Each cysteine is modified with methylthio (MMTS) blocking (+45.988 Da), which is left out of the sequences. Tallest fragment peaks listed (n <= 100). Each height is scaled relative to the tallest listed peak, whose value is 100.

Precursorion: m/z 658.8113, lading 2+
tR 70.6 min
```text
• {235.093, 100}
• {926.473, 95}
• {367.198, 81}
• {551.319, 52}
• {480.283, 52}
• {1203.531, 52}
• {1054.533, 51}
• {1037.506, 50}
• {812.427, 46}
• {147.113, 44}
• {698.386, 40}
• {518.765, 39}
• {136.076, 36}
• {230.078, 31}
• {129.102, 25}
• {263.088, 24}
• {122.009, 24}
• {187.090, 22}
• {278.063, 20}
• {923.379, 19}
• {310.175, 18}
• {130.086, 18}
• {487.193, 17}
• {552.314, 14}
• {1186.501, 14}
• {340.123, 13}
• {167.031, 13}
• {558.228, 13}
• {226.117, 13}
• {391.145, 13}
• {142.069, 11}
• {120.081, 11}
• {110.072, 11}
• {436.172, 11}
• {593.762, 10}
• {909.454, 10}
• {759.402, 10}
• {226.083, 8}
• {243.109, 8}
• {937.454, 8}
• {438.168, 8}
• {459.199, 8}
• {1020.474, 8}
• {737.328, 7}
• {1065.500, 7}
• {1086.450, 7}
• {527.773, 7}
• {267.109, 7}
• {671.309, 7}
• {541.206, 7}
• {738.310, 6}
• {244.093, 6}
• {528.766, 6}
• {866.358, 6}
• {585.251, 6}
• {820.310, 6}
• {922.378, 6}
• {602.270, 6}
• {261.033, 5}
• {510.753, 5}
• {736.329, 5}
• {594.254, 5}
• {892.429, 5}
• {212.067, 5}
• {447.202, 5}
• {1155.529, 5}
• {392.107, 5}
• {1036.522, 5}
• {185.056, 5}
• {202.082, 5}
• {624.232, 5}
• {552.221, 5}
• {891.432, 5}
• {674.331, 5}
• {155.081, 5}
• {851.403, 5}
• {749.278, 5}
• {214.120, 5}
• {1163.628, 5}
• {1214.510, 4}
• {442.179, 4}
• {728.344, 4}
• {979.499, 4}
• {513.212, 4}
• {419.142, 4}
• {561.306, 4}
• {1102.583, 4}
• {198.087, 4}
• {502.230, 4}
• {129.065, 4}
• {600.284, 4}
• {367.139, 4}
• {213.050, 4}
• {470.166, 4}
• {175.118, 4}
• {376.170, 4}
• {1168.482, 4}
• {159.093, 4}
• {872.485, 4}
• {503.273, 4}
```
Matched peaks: 147.113 y_1, 310.175 y_2, 367.198 y_3, 480.283 y_4, 551.319 y_5, 698.386 y_6, 812.427 y_7, 926.473 y_8, 1054.533 y_9, 527.773 y_9++, 1203.531 y_10, 602.270 y_10++, 263.088 b_2, 391.145 b_3, 129.102 y_1-H2O, 130.086 y_1-NH3, 909.454 y_8-NH3, 1037.506 y_9-NH3, 1186.501 y_10-NH3, 593.762 y_10-NH3++, 749.278 b_6-NH3, 820.310 b_7-NH3, 235.093 a_2, 243.109 int. QN, 278.063 int. CQ, 392.107 int. CQN, 447.202 int. NNFA, 120.081 immonium F, 136.076 immonium Y
Potential peptides:
* LCQNNFALGYK, probability 0.99
Modified residues: only the fixed ones
Monoisotopic mass: 1315.6053 Da
Precursor error: +2.1 ppm
Matched intensity: 62%
Bonds covered: 10 of 10
Source protein: Non-selective voltage-gated ion channel VDAC3 (Vdac3, Q9R1Z0)
Taxon: Rattus norvegicus
Neutral mass: 1315.608 Da

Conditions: organism=Rattus norvegicus. The sample: strain: BXH6 recombinant inbred; material: liver; genotype: Tuft1 nonsense mutant. Cleaved with trypsin. Peptides were fragmented with HCD and the spectra were recorded on Orbitrap Exploris 480.